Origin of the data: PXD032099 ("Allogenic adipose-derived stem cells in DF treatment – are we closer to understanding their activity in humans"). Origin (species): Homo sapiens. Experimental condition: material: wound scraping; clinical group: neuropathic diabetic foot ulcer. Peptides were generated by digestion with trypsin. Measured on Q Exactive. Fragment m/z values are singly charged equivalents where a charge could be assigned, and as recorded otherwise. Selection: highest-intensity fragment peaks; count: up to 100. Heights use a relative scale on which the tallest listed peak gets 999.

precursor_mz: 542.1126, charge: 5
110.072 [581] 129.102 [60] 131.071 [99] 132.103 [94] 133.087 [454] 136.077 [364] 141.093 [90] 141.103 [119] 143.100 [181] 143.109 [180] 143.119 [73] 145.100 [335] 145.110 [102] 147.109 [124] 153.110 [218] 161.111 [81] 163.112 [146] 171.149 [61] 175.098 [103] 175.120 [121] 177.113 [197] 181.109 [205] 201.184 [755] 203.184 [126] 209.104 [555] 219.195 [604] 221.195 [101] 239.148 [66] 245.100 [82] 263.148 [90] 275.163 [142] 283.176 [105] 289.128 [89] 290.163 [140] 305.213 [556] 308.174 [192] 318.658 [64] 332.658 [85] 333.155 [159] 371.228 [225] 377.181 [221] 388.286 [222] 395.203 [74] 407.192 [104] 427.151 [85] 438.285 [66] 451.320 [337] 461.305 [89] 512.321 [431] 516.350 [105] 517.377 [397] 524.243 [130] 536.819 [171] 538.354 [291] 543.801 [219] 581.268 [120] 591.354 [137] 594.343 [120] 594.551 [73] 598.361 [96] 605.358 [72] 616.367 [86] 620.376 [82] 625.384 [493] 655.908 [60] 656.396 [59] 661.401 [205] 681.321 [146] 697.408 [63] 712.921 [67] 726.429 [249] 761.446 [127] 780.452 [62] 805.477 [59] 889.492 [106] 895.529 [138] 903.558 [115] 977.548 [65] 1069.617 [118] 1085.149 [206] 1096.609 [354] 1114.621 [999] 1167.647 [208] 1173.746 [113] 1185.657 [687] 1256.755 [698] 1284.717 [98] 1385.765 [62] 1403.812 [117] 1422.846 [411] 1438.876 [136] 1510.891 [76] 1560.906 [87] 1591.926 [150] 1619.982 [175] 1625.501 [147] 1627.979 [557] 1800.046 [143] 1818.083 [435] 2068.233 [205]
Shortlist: {"HAVSEGTK(itraq8)AVTK(itraq8)YTSSK(itraq8)": "99%"}
Mods: an iTRAQ 8-plex tag on K8, an iTRAQ 8-plex tag on K12 and an iTRAQ 8-plex tag on K17
Mass error: -7.9 ppm
Matched intensity: 41%
Backbone bonds with an ion: 14 of 16
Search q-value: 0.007
Order taken from the database: H1-A2, T7-K8
Marked peaks: imm. H = 110.072; imm. Y = 136.077; a2 = 181.109; b2 = 209.104; b3-H2O = 290.163; intact tag = 305.213; b3 = 308.174; b7-H2O^2 = 332.658; b4 = 395.203; y1 = 451.320; b5 = 524.243; y2 = 538.354; b6 = 581.268; y3 = 625.384; y6^2 = 661.401; y4 = 726.429; y8^2 = 761.446; y5 = 889.492; b8-H2O = 1096.609; b8 = 1114.621; b9-H2O = 1167.647; b9 = 1185.657; b10 = 1284.717; b11 = 1385.765; y7 = 1422.846; b12-H2O = 1800.046; b12 = 1818.083